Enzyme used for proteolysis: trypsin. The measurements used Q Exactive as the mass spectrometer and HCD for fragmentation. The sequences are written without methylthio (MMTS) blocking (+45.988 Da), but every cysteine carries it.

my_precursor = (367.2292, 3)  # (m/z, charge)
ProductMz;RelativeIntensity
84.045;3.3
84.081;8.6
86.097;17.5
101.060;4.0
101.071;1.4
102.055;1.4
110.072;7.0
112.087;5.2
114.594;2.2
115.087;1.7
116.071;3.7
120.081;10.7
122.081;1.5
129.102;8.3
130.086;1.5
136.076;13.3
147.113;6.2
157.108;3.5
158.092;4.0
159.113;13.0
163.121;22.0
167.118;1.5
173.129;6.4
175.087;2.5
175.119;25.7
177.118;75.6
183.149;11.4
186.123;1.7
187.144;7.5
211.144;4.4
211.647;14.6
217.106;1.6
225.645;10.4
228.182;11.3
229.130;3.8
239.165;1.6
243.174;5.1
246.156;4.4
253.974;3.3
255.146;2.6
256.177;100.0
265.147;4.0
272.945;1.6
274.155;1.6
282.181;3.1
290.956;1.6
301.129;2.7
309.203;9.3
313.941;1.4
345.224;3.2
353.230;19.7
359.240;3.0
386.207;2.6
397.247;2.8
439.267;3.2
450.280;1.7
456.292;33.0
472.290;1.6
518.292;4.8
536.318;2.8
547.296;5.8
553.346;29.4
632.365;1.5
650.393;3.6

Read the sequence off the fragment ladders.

The precursor has m/z 367.2292 and charge 3+, which gives a neutral mass of 1098.666 Da.

y ladder (C-terminus first), start = water + proton (19.018):
y1 175.119: +156.101 = R
y2 246.156: +71.037 = A
y3 359.240: +113.084 = L/I
y4 456.292: +97.052 = P
y5 553.346: +97.054 = P
y6 650.393: +97.047 = P
MH+ minus the last y ion: 449.28 = a gap, not read here

b series from the N-terminal end, starting value H+ (1.007):
b2 256.177: +255.170 = a gap that fits R + V (order open)
b3 353.230: +97.053 = P
b4 450.280: +97.050 = P

Reading, N- to C-terminus: (255.170 Da)PPPPPLAR (unresolved stretches are given as masses). Any L could be I.

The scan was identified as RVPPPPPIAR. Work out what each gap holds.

Gap 255.170 -> RV (255.170)
The whole peptide comes to 1098.666 Da, against 1098.666 measured.

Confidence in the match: 0.99
Labelled peaks: {"y1": 175.119, "y2": 246.156, "y3": 359.240, "y4": 456.292, "y5": 553.346, "y6": 650.393, "y9++": 472.290, "b2": 256.177, "b3": 353.230, "b3++": 177.118, "b4": 450.280, "b4++": 225.645, "y1-H2O": 157.108, "y1-NH3": 158.092, "y2-NH3": 229.130, "y4-NH3": 439.267, "y5-NH3": 536.318, "b2-NH3++": 120.081, "a2": 228.182, "internal PI-CO": 183.149, "internal PI": 211.144, "internal PIA": 282.181, "imm. L/I": 86.097, "imm. R-NH3": 112.087}